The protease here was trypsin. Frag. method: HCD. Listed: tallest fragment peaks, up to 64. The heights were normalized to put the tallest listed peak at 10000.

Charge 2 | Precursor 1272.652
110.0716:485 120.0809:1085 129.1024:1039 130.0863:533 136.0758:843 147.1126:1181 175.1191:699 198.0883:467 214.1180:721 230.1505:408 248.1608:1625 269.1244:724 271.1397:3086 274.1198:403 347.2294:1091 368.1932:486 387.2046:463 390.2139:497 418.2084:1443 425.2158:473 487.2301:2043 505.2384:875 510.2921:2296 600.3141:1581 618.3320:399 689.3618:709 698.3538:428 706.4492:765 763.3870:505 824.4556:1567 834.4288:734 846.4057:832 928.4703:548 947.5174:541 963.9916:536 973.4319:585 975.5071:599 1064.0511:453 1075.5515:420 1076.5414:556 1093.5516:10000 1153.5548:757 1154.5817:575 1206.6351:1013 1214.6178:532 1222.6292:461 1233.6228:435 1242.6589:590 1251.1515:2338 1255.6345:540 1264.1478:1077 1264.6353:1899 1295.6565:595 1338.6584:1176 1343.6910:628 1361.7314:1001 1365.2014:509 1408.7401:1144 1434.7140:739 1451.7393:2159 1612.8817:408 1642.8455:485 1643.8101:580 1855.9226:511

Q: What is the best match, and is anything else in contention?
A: [+43.0058]-GLGFSIAGGVGNQHIPGDNSIYVTK 99%

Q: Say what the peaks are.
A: immonium H = 110.0716 | immonium F = 120.0809 | y1-H2O = 129.1024 | y1-NH3 = 130.0863 | immonium Y = 136.0758 | y1 = 147.1126 | b2 = 214.1180 | y2-H2O = 230.1505 | y2 = 248.1608 | b3 = 271.1397 | y3 = 347.2294 | a4 = 390.2139 | b4 = 418.2084 | b5-H2O = 487.2301 | b5 = 505.2384 | y4 = 510.2921 | b6-H2O = 600.3141 | b6 = 618.3320 | b7 = 689.3618 | y7 = 824.4556 | y18 2+ = 928.4703 | y19 2+ = 963.9916 | y21 2+ = 1064.0511 | y10-H2O = 1075.5515 | y10-NH3 = 1076.5414 | y10 = 1093.5516 | y11 = 1206.6351 | y24 2+ = 1222.6292 | precursor-NH3 2+ = 1264.1478 | b14 = 1338.6584 | y12 = 1343.6910 | b15-NH3 = 1434.7140 | b15 = 1451.7393 | y18 = 1855.9226

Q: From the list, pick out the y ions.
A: y1, y2, y3, y4, y7, y10, y11, y12, y18, y19, y21 and y24.

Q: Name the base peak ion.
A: At m/z 1093.5516 the ion is y10, which denotes the last 10 residues (PGDNSIYVTK), charge 1+.